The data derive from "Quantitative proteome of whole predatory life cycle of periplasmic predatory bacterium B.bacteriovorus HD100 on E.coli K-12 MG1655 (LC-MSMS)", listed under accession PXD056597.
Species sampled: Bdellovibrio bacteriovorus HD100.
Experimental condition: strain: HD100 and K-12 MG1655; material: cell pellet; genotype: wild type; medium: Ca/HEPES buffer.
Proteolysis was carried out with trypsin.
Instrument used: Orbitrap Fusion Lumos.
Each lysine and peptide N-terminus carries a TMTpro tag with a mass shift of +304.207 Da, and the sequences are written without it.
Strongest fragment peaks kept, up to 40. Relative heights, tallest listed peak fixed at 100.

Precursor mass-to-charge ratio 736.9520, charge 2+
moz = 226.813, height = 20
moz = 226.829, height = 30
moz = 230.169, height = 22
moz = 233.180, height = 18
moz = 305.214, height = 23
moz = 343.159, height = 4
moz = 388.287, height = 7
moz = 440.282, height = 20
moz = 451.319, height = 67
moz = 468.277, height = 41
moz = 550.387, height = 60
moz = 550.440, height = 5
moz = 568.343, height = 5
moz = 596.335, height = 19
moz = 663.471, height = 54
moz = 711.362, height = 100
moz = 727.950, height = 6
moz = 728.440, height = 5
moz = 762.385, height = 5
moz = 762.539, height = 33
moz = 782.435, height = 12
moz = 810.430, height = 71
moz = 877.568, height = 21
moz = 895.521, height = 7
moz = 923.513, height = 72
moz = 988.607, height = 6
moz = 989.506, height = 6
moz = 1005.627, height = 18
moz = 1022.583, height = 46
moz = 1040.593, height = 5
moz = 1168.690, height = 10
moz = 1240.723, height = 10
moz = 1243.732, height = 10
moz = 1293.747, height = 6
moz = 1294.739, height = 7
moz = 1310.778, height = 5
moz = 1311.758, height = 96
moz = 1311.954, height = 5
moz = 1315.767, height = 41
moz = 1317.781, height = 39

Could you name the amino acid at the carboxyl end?
Lysine (K).

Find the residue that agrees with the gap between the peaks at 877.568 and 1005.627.
The distance between the peaks is 128.059, which fits the residue mass of glutamine (Q), 128.059.

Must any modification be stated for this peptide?
Nope.

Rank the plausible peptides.
YQDVIVK
Posterior probability: 0.99

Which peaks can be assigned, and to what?
y1 +K 451.319; y2 +V 550.387; y3 +I 663.471; y4 +V 762.539; y5 +D 877.568; y6 +Q 1005.627; b1 +Y 468.277; b2 +Q 596.335; b3 +D 711.362; b4 +V 810.430; b5 +I 923.513; b6 +V 1022.583; y6-NH3 988.607; a1 440.282; a2 568.343; a4 782.435; a5 895.521; precursor-H2O++ 727.950; precursor-NH3++ 728.440; QDV internal 343.159; cleaved tag 305.214